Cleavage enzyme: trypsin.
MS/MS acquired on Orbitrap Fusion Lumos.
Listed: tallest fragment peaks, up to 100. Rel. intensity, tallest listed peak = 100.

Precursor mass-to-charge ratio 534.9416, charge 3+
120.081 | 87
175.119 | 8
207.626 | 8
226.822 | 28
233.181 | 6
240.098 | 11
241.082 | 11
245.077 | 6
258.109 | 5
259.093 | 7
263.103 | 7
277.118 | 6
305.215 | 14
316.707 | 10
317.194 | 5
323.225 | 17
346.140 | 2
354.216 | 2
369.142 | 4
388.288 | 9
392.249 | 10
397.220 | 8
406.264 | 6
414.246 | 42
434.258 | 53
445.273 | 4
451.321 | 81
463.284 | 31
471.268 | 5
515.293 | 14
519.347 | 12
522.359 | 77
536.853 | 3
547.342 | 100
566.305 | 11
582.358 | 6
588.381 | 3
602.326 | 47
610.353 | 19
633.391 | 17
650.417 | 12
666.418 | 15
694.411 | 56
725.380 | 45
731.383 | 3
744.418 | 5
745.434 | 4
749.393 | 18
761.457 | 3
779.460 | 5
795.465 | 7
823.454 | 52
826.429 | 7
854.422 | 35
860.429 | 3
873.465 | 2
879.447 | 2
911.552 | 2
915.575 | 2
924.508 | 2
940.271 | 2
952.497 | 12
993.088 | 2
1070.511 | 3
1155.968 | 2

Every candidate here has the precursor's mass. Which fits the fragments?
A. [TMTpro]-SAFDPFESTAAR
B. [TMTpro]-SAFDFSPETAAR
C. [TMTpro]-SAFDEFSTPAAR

C: [TMTpro]-SAFDEFSTPAAR.

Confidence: 99%
Peak assignments: 120.081 = Imm-F, 602.326 = y6+, 725.380 = b4+, 414.246 = y4+, 854.422 = b5+, 463.284 = b2+, 610.353 = b3+, 749.393 = y7+, 305.215 = whole tag, 515.293 = y5+, 392.249 = b1+, 207.626 = y4++, 175.119 = y1+, 397.220 = y4-NH3+, 826.429 = a5+, 582.358 = a3+, 317.194 = y3+, 445.273 = b2-H2O+, 1070.511 = b7-H2O+, 731.383 = y7-H2O+, 860.429 = y8-H2O+